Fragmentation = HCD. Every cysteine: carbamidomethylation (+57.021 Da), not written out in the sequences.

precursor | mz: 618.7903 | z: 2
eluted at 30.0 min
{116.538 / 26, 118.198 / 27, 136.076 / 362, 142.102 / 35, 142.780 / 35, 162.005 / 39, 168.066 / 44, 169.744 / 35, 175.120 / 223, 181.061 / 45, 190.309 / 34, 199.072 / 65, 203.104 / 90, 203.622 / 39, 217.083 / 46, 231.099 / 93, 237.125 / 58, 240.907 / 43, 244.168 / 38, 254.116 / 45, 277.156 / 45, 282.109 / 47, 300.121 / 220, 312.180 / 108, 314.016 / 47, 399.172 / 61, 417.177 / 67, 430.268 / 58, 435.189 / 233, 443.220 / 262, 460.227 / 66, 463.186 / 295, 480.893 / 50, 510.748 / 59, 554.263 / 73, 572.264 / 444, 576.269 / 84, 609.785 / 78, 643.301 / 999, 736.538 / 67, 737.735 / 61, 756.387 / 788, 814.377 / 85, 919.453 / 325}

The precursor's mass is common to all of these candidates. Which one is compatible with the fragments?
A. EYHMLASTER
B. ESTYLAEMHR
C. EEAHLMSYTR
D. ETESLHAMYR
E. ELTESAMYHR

Choose B, ESTYLAEMHR.

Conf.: very strong, 99%
Peak annotations:
mz,ion
136.076,imm. Y
175.120,y1
199.072,b2-18
217.083,b2
277.156,internal YL
300.121,b3-18
312.180,y2
443.220,y3
460.227,y7^2
463.186,b4-18
510.748,y8^2
554.263,y9^2
572.264,y4
576.269,b5-18
609.785,prec-18^2
643.301,y5
756.387,y6
919.453,y7